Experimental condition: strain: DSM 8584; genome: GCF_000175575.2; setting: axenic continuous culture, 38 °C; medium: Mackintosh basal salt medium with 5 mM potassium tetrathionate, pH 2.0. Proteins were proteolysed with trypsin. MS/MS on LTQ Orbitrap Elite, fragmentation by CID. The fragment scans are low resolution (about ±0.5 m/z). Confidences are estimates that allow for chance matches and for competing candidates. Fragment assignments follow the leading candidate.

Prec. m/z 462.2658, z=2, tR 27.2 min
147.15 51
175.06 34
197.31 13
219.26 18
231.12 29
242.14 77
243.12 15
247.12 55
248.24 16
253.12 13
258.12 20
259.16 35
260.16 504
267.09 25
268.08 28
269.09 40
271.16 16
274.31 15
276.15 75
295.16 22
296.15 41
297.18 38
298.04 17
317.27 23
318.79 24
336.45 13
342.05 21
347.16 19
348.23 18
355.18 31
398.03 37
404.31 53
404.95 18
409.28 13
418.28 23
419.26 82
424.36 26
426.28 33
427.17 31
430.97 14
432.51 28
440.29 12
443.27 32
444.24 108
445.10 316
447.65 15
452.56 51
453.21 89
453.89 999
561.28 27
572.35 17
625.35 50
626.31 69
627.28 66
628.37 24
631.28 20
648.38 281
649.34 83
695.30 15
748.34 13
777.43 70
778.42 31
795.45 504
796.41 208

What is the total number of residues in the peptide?
Its length is 8 residues.

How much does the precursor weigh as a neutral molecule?
The expression (m/z − 1.00728) × 2 evaluates to 922.517 Da.

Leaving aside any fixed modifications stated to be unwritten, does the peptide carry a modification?
No, none to report.

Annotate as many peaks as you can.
[(147.15, "y1"), (443.27, "y4-NH3"), (453.21, "precursor-H2O^2+"), (561.28, "y5"), (648.38, "y6 or b6"), (795.45, "y7"), (796.41, "y7 13C")]

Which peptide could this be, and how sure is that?
KFSTLAEK
How sure: firm

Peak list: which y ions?
y1, y5 and y7.

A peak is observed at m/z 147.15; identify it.
mz=147.15; ion=y1; description=the last residue (K), charge 1+

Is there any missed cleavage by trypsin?
Yes, 1; the enzyme did not cut after K1.